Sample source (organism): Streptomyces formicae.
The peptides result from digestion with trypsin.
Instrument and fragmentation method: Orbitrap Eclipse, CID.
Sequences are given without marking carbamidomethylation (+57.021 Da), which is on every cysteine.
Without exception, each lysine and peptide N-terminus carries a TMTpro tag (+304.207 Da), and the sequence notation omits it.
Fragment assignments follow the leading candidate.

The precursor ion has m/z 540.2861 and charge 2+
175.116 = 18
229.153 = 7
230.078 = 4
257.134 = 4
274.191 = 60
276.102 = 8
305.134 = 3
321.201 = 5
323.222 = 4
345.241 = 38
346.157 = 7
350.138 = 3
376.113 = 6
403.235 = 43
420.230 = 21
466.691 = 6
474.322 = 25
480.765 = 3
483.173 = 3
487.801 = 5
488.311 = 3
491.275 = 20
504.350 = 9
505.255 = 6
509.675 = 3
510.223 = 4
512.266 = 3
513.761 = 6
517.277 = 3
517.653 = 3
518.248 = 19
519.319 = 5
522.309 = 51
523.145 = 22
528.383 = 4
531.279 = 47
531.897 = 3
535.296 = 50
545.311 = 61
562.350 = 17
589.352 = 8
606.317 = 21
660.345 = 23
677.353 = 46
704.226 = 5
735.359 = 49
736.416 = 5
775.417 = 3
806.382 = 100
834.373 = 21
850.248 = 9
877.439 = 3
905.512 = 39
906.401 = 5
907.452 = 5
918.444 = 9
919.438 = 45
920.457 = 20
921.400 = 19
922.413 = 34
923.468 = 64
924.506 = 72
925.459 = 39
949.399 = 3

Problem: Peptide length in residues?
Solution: Its length is 7 residues.

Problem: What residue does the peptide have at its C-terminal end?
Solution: Arginine [R].

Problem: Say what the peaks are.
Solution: 175.116 [y1] | 274.191 [y2] | 403.235 [y3] | 518.248 [y4] | 491.275 [b2] | 677.353 [b4] | 806.382 [b5] | 531.279 [precursor-H2O++]

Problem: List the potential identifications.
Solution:
* ADADEVR | 85%
* AGEDEVR | 10%
More than one peptide fits the precursor and some of the fragments.

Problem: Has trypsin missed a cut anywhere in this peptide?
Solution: Count: 0.

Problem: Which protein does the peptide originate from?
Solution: Large Ala/Glu-rich protein (J4032_07340, A0ABY3WKR4), residues 491 to 497.

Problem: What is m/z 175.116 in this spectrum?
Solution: The peak at m/z 175.116 is the ion y1, which here means the last residue (R), charge 1+.